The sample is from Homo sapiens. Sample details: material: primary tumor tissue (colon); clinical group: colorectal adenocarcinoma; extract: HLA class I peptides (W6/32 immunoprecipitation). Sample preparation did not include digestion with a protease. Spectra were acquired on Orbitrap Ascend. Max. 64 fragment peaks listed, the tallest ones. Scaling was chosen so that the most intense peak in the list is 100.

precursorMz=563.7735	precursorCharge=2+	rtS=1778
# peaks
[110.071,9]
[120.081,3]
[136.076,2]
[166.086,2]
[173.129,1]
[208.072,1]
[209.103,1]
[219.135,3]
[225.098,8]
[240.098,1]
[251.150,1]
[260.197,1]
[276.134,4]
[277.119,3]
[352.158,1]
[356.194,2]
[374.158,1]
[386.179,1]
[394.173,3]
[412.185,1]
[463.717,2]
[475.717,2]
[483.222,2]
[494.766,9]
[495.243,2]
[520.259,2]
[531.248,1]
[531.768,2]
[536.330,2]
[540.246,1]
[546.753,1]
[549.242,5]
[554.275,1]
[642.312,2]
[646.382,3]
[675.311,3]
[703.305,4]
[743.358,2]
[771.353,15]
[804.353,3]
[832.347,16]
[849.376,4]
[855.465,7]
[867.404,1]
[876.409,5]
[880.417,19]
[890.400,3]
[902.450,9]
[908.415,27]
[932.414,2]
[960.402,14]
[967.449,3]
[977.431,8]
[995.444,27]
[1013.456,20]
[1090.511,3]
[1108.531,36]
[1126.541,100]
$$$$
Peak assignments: imm. H at 110.071 | imm. F at 120.081 | y2 at 219.135 | b2 at 225.098 | y3 at 356.194 | b6²⁺ at 386.179 | b4 at 495.243 | y8²⁺ at 520.259 | b5 at 642.312 | a6 at 743.358 | b6 at 771.353 | a7 at 880.417 | b7-H2O at 890.400 | y7 at 902.450 | b7 at 908.415 | a8 at 967.449 | b8-H2O at 977.431 | b8 at 995.444 | parent at 1126.541
Top candidate: SHNRFEHSL - 0.99
Modifications: none; Monoisotopic mass: 1125.5316 Da; Precursor error: +0.8 ppm; Bond coverage: 7 of 8; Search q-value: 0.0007; Protein match: Deoxynucleoside triphosphate triphosphohydrolase SAMHD1 (SAMHD1, Q9Y3Z3); Residues: 161-169; Observed mass: 1125.532 Da; Stretches of unproven order: N3-R4
Probably mixed in: HHHAGYEQF/2 at m/z 563.25, with y1 at 166.086 | b3 at 412.185 | b4 at 483.222 | b5 at 540.246 | b6 at 703.305 | b7 at 832.347